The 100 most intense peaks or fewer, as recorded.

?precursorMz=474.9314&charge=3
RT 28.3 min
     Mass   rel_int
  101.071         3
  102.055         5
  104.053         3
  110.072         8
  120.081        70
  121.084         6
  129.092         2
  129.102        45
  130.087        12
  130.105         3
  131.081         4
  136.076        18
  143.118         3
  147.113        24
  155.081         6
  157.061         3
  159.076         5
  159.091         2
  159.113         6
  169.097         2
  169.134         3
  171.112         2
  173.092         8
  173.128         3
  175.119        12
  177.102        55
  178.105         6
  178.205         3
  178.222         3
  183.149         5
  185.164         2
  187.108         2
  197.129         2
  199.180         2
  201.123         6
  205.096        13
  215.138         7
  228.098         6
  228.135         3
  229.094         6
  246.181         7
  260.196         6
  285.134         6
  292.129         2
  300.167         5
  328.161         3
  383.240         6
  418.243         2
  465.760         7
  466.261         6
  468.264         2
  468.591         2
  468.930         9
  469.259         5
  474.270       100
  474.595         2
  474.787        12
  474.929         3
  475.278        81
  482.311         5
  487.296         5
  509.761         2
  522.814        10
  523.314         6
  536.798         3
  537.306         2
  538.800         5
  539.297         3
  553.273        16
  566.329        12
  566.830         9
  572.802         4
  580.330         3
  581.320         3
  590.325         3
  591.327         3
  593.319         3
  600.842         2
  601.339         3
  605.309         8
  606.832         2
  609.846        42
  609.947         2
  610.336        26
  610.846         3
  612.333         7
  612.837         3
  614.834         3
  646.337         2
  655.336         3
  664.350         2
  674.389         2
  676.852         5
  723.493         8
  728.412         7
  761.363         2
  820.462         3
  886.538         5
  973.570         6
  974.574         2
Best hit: GFSSASYLKVHVK [high]
PTMs: none
Monoisotopic mass: 1421.7667 Da
Mass error: +4.0 ppm
Cleavages seen: 9 of 12
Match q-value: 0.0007
Neutral mass: 1421.772 Da
Ion assignments: 110.072 imm(H), 120.081 imm(F), 121.084 imm(F) 13C, 129.102 y1-H2O, 130.087 y1-NH3, 130.105 y1-H2O 13C, 131.081 internal SA-CO, 136.076 imm(Y), 147.113 y1, 159.076 internal SA, 177.102 a2, 178.105 a2 13C, 205.096 b2, 246.181 y2, 292.129 b3, 383.240 y3, 468.930 precursor-H2O+++, 469.259 precursor-H2O+++ 13C, 474.929 precursor+++, 482.311 y4, 487.296 y8++, 522.814 y9++, 523.314 y9++ 13C, 566.329 y10++, 566.830 y10++ 13C, 600.842 y11-H2O++, 601.339 y11-NH3++, 609.846 y11++, 723.493 y6, 973.570 y8, 974.574 y8 13C

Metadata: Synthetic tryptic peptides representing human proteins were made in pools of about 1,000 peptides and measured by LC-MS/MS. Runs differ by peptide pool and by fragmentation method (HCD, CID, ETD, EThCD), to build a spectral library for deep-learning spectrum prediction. Sample conditions: run type: standard; material: synthetic tryptic peptide pool. The peptide ions were fragmented by HCD; the mass spectrometer was Orbitrap Fusion ETD. No biological sample was used; the peptides were synthesised.